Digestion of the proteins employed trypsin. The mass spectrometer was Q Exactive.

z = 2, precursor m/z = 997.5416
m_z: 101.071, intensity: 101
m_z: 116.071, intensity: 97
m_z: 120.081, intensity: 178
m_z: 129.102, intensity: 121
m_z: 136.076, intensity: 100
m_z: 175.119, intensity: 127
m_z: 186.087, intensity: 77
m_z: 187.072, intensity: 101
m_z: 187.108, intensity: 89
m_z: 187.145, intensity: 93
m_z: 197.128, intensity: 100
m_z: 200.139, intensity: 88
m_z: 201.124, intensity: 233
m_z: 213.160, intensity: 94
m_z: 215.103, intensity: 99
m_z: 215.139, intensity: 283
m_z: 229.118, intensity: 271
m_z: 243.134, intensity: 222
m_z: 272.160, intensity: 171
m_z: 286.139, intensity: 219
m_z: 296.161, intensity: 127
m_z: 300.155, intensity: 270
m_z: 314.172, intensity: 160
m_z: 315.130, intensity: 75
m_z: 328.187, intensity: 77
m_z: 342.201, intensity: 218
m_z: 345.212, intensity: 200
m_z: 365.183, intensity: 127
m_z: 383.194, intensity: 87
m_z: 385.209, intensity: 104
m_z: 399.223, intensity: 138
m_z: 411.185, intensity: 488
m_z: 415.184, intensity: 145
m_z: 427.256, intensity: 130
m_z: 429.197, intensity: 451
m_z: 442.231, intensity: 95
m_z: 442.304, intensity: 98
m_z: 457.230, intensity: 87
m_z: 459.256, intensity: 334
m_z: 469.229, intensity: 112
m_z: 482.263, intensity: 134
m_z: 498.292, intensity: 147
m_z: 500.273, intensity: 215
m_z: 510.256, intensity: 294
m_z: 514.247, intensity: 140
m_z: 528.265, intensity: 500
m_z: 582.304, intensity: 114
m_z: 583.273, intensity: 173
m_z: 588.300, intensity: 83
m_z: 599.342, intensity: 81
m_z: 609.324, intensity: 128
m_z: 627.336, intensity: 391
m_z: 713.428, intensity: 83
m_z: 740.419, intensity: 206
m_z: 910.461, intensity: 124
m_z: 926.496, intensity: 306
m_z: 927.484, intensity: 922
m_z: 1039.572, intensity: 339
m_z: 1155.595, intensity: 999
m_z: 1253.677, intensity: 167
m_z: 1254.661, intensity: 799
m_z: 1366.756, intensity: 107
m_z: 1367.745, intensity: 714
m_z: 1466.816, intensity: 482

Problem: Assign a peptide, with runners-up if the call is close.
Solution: {"ELADVVLVDIPQ[+0.9840]LENPTK": 0.90}

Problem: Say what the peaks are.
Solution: y(1)-H2O = 129.102, internal-AD = 187.072, internal-DV-CO = 187.108, internal-DI-CO = 201.124, internal-VL = 213.160, internal-DV = 215.103, a(2) = 215.139, internal-DI = 229.118, b(2) = 243.134, internal-ADV = 286.139, b(3)-H2O = 296.161, internal-LAD = 300.155, b(3) = 314.172, y(3)-NH3 = 328.187, y(3) = 345.212, internal-ADVV = 385.209, internal-LADV = 399.223, b(4)-H2O = 411.185, internal-DVVL = 427.256, b(4) = 429.197, y(4)-NH3 = 442.231, y(4) = 459.256, internal-PQ[+0.9840]LE = 469.229, a(5) = 500.273, b(5)-H2O = 510.256, b(5) = 528.265, internal-PQ[+0.9840]LEN = 583.273, y(5) = 588.300, a(6) = 599.342, b(6)-H2O = 609.324, b(6) = 627.336, b(7) = 740.419, y(8)-NH3 = 910.461, y(8) = 927.484, y(10) = 1155.595, y(11) = 1254.661, y(12) = 1367.745, y(13) = 1466.816

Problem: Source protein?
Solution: Malate dehydrogenase (mdh, P49814), residues 28 to 45.